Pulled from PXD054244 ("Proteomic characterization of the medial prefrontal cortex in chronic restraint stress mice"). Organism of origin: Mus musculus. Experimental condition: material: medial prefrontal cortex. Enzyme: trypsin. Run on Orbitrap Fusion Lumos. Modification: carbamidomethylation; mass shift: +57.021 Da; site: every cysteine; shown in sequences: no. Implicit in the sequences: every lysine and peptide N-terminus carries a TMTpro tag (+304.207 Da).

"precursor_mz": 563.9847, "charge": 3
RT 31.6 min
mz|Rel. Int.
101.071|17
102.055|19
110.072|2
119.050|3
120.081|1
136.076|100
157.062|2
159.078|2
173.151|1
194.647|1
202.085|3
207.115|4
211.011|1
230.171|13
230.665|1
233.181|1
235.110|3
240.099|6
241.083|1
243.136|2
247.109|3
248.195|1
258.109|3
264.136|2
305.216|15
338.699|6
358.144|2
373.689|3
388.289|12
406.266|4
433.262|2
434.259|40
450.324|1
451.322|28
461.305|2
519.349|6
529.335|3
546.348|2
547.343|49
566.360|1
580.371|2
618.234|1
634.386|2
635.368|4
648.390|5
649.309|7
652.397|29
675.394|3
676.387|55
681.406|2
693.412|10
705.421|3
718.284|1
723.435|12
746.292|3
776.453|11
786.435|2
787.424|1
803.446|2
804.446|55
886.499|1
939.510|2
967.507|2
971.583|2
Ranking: {"EIEQYASNK": "99%"}
PTMs: only the fixed ones
Calculated mass: 1688.9230 Da
Backbone bonds with an ion: 7 of 8
Source protein: Ras-related protein Rab-30 (Rab30, Q923S9)
Precursor neutral mass: 1688.932 Da
Residues the ladder does not order: S7-N8
Fragment annotation:
101.07	imm. Q
102.06	imm. E
136.08	imm. Y
159.08	int(AS)
202.09	int(SN)
207.12	int(YA-CO)
235.11	int(YA)
240.10	int(EQ-H2O)
243.14	int(IE)
258.11	int(EQ)
305.22	intact tag
406.27	a_1
434.26	b_1
451.32	y_1
519.35	a_2
529.34	b_2-H2O
547.34	b_2
634.39	y_3-H2O
635.37	y_3-NH3
648.39	a_3
652.40	y_3
676.39	b_3
705.42	y_4-H2O
723.44	y_4
776.45	a_4
786.44	b_4-H2O
787.42	b_4-NH3
804.45	b_4
886.50	y_5
939.51	a_5
967.51	b_5